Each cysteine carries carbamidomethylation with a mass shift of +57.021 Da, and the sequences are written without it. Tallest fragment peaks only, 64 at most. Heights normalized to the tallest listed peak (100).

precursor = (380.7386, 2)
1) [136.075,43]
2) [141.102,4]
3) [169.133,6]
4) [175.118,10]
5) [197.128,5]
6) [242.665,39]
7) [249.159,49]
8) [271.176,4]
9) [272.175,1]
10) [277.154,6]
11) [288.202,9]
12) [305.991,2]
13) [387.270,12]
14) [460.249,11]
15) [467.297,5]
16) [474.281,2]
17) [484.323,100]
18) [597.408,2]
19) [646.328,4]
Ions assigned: y1 +R = 175.118 | y2 +L = 288.202 | y3 +V = 387.270 | y4 +P = 484.323 | y4^2 = 242.665 | y5 +L = 597.408 | b2 +YL = 277.154 | y2-NH3 = 271.176 | y4-NH3 = 467.297 | a2 = 249.159 | int(PV-CO) = 169.133 | int(PV) = 197.128 | imm Y = 136.075
ID: YLPVLR 98%
PTMs: none
Elemental formula: C37H61N9O8
Precursor mass error: -2.2 ppm
Matched intensity: 92%
Backbone bonds with an ion: 5 of 5

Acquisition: In terms of species, the sample is from Homo sapiens. The digesting enzyme was trypsin. These are HCD spectra.